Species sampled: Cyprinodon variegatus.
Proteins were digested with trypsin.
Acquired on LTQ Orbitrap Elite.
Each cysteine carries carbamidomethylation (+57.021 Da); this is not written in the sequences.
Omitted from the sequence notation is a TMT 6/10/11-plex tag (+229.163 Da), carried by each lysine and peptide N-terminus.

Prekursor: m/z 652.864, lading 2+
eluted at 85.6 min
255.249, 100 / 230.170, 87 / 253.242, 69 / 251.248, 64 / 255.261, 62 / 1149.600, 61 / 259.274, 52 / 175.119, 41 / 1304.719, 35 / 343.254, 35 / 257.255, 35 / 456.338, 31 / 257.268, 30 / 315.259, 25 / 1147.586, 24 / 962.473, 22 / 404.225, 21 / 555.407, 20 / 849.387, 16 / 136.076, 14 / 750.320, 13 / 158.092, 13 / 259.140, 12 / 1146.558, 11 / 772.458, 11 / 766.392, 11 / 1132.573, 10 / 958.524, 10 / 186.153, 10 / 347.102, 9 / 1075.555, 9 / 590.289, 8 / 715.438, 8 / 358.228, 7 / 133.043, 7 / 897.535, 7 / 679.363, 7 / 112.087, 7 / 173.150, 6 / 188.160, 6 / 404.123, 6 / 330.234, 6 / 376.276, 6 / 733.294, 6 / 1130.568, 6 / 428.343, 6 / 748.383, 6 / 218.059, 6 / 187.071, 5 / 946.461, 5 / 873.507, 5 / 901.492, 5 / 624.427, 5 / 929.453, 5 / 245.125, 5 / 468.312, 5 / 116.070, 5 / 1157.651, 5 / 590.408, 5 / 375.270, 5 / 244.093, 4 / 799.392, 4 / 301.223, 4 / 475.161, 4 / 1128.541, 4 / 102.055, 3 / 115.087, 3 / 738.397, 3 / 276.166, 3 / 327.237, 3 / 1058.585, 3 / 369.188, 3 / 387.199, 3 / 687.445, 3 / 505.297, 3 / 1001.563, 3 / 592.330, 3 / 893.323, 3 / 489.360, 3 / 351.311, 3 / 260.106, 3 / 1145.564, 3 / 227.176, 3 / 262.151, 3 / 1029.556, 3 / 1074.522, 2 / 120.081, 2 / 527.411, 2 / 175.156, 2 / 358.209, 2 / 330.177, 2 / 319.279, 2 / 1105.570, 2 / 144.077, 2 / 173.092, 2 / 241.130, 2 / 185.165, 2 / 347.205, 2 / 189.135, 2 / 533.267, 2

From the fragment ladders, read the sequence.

Precursor record: m/z 652.864 | charge 2+ | neutral mass 1303.713 Da.

Series: y; read from: C-terminus; start: water plus a proton (19.018):
y1 175.119: +156.101 = R
y2 276.166: +101.047 = T
y3 347.205: +71.039 = A
y4 404.225: +57.020 = G
y5 533.267: +129.042 = E
y6 590.289: +57.022 = G
y7 750.320: +160.031 = C(+57.02)
y8 849.387: +99.067 = V
y9 962.473: +113.086 = L/I
End of the y ladder to MH+: 342.25 = L/I with the terminal +229.16

b ions, from the N-terminus, starting at a proton (1.007):
b1 343.254: +342.247 = L/I with the terminal +229.16
b2 456.338: +113.084 = L/I
b3 555.407: +99.069 = V
b4 715.438: +160.031 = C(+57.02)
b5 772.458: +57.020 = G
b(n) 958.524: +186.066 = a gap that fits W, or A + D, or E + G (order open)
b(n) 1029.556: +71.032 = A
Beyond the last b ion, up to the whole peptide (MH+, less water): 257.15 = a gap that fits R + T (order open)

The matching sequence is LLVCGEGATR, which has a calculated mass of 1303.712 Da. These steps cannot tell L from I.

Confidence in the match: confident, 99%
Matched peaks: imm. E 102.055, imm. R-NH3 112.087, imm. C(cam) 133.043, y1-NH3 158.092, y1 175.119, cleaved tag 230.170, internal GEG 244.093, y2-NH3 259.140, y2 276.166, a1 315.259, y3-NH3 330.177, b1 343.254, internal CGE 347.102, y3 347.205, y4-NH3 387.199, internal CGEG 404.123, y4 404.225, a2 428.343, b2 456.338, a3 527.411, y5 533.267, b3 555.407, y6 590.289, a4 687.445, b4 715.438, y7-NH3 733.294, y7 750.320, b5 772.458, y8 849.387, b7 958.524, y9 962.473, a8 1001.563, b8 1029.556, precursor 1304.719